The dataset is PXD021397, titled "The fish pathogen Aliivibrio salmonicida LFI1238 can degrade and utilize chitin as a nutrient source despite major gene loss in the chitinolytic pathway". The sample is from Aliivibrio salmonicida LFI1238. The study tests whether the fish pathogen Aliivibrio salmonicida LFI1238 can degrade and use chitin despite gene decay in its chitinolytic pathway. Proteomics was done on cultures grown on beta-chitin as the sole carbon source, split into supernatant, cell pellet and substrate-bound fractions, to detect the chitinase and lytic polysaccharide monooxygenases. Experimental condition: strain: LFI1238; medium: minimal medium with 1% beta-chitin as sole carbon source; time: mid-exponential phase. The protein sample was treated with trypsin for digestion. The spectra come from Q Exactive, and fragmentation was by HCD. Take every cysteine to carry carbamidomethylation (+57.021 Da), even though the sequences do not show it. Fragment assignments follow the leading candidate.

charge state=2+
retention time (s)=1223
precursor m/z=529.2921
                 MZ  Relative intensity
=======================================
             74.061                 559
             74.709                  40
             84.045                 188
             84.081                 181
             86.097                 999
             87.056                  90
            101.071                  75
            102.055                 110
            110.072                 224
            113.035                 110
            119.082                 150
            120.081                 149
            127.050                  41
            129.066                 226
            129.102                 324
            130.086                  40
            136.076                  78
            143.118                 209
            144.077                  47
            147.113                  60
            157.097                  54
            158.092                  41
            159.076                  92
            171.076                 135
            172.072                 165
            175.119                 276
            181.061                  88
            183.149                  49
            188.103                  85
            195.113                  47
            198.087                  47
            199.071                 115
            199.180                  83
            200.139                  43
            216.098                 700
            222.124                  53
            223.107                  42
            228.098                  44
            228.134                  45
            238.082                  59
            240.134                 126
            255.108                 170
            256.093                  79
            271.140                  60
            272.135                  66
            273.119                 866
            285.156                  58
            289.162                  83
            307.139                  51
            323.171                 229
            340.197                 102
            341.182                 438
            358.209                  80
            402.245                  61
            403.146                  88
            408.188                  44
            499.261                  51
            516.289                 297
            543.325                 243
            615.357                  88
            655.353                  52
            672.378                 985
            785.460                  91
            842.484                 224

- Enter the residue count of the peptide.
  Its length is 10 residues.

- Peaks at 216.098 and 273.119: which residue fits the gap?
  With a residue mass of 57.021, glycine (G) matches the gap of 57.021.

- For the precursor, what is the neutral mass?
  1056.570 Da, obtained as 2 × (m/z − 1.00728).

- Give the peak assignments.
    175.119 y1
  289.162 y2
  402.245 y3
  516.289 y4
  615.357 y5
  672.378 y6
  785.460 y7
  842.484 y8
  216.098 b2
  273.119 b3
  158.092 y1-NH3
  272.135 y2-NH3
  499.261 y4-NH3
  655.353 y6-NH3
  198.087 b2-H2O
  199.071 b2-NH3
  255.108 b3-H2O
  256.093 b3-NH3
  74.061 a1
  188.103 a2
  129.102 int. GV-CO
  144.077 int. NG-CO
  157.097 int. GV
  172.072 int. NG
  200.139 int. NL-CO
  228.134 int. NL
  271.140 int. GVN
  285.156 int. NGI
  86.097 Imm-L/I
  87.056 Imm-N

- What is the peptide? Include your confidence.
  TNGIGVNLNR - 0.99